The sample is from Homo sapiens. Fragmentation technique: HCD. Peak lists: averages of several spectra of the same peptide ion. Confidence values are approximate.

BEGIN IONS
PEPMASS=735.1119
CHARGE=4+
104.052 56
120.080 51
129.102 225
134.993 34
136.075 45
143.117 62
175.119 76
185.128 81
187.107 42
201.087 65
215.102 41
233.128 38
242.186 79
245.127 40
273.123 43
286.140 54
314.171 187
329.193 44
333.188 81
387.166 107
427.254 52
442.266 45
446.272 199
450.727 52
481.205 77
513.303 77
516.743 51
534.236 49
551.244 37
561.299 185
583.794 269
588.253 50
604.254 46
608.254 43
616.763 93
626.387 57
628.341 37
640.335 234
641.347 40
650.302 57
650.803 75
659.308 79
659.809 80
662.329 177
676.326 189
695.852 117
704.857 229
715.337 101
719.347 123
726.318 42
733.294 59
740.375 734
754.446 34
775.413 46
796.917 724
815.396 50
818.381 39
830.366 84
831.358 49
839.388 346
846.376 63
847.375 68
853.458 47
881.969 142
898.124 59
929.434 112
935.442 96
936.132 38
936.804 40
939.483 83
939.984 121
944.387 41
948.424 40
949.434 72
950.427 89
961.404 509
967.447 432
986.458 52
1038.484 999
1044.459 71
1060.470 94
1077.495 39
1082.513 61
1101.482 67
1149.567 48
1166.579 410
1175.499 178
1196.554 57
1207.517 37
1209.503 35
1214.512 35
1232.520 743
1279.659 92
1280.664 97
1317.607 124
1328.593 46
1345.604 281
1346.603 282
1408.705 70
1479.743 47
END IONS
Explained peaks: 175.119 is y1, 333.188 is y3, 446.272 is y4, 561.299 is y5, 676.326 is y6, 839.388 is y7, 967.447 is y8, 1038.484 is y9, 1166.579 is y10, 583.794 is y10^2+, 1279.659 is y11, 640.335 is y11^2+, 1408.705 is y12, 704.857 is y12^2+, 1479.743 is y13, 740.375 is y13^2+, 796.917 is y14^2+, 853.458 is y15^2+, 881.969 is y16^2+, 939.483 is y17^2+, 936.132 is y25^3+, 604.254 is b5, 733.294 is b6, 846.376 is b7, 961.404 is b8, 481.205 is b8^2+, 1060.470 is b9, 1175.499 is b10, 588.253 is b10^2+, 1232.520 is b11, 616.763 is b11^2+, 1345.604 is b12, 245.127 is y2-17, 949.434 is y8-18, 950.427 is y8-17, 695.852 is y12-18^2+, 1214.512 is b11-18, 608.254 is b11-17^2+, 818.381 is a7, 1317.607 is a12, 185.128 is IA internal, 187.107 is DV-28 internal, 201.087 is AE internal, 215.102 is DV internal, 242.186 is IK internal, 286.140 is DGI internal, 314.171 is IAE internal, 427.254 is IIAE internal, 442.266 is AEIK internal, 104.052 is imm M, 136.075 is imm Y, 847.375 is b7 13C, 939.984 is y17^2+ 13C, 1280.664 is y11 13C, 1346.603 is b12 13C
Peptide call: MDNSRELDVDGIIAEIKAQYDDIASR
Estimated probability: 99%
Mods: none
Calculated monoisotopic mass: 2936.4186 Da
Share of listed intensity explained: 77%
Taxon: Homo sapiens